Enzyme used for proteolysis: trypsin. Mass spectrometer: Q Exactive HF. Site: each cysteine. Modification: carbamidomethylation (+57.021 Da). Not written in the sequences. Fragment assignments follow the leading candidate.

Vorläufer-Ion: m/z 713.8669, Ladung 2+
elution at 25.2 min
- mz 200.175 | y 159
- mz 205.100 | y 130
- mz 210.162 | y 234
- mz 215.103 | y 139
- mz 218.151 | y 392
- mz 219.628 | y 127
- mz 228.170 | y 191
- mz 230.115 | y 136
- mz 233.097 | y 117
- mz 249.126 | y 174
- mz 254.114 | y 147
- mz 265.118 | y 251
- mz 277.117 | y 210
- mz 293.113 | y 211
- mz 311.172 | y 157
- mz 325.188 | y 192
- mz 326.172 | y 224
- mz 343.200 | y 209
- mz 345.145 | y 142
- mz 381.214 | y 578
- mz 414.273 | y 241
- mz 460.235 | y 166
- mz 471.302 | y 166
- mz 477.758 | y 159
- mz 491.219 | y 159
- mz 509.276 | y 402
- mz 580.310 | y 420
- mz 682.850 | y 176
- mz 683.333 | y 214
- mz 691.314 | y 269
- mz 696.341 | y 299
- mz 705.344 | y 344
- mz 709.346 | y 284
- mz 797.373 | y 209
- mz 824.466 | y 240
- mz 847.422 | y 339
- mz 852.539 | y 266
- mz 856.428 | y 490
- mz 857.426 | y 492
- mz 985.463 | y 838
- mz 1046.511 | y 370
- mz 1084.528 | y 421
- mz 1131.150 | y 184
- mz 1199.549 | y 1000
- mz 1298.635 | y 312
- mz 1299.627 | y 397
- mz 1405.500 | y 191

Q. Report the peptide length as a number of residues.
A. Residues: 12.

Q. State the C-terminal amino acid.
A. It is lysine (K).

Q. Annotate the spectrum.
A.
mz,ion
200.175,a2
210.162,b2-H2O
215.103,VD internal
218.151,y2
228.170,b2
249.126,EF-CO internal
277.117,EF internal
325.188,b3-H2O
326.172,b3-NH3
343.200,b3
381.214,y3
509.276,y4
580.310,y5
705.344,precursor-NH3(2+)
709.346,y6
847.422,b7
856.428,y7
857.426,y7 13C
985.463,y8
1046.511,b9
1084.528,y9
1199.549,y10
1298.635,y11
1299.627,y11 13C

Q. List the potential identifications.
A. KVDVEFEAQYAK
Confidence in the match: 99%

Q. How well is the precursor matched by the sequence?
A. Expected m/z 713.8643; deviation +3.7 ppm.

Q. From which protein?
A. Apolipophorin isoform X1 (LOC113521068, A0A6J1X726), residues 1273 to 1284.